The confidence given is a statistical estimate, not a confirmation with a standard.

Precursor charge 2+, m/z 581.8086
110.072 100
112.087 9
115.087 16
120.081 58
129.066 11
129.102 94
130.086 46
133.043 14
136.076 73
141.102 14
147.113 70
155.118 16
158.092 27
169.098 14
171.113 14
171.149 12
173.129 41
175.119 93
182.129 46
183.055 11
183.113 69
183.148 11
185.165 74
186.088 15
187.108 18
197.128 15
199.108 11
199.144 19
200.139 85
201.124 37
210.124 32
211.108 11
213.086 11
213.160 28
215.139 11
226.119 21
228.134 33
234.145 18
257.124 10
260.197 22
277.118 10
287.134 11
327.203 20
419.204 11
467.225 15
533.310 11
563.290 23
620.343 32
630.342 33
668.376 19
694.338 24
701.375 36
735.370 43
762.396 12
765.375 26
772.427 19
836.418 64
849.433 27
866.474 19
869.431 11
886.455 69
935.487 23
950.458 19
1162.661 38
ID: VLNAAMQM[+15.9949]LR
Confidence: 0.75
Could also be: VLNAAM[+15.9949]QMLR [0.20]
Same sequence; the site is what is uncertain.
Matched peaks (best match):
110.072 100 none
112.087 9 R-NH3 immonium
115.087 16 none
120.081 58 none
129.066 11 none
129.102 94 none
130.086 46 none
133.043 14 none
136.076 73 none
141.102 14 none
147.113 70 none
155.118 16 none
158.092 27 y1-NH3
169.098 14 none
171.113 14 none
171.149 12 none
173.129 41 none
175.119 93 y1
182.129 46 none
183.055 11 none
183.113 69 none
183.148 11 none
185.165 74 a2
186.088 15 none
187.108 18 none
197.128 15 none
199.108 11 none
199.144 19 none
200.139 85 none
201.124 37 none
210.124 32 none
211.108 11 none
213.086 11 none
213.160 28 b2
215.139 11 none
226.119 21 none
228.134 33 none
234.145 18 none
257.124 10 internal NAA
260.197 22 none
277.118 10 none
287.134 11 none
327.203 20 b3
419.204 11 none
467.225 15 none
533.310 11 none
563.290 23 none
620.343 32 none
630.342 33 y5-CH4SO
668.376 19 none
694.338 24 y5
701.375 36 y6-CH4SO
735.370 43 none
762.396 12 none
765.375 26 y6
772.427 19 none
836.418 64 y7
849.433 27 none
866.474 19 none
869.431 11 none
886.455 69 y8-CH4SO
935.487 23 none
950.458 19 y8
1162.661 38 none

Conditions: The study's record names Spodoptera frugiperda and Trichoplusia ni. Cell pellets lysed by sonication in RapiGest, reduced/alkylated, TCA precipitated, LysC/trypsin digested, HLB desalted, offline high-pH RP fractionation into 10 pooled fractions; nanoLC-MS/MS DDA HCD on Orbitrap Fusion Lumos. Conditions of this sample: strain: Sf21; material: cells; extract: tryptic peptides, high pH reversed-phase prefractionated; method: MaxQuant Andromeda peak list, HCD FTMS. Proteolysis: trypsin. Peaks come from MaxQuant's processed lists, in which most multiply charged fragments are given as 1+.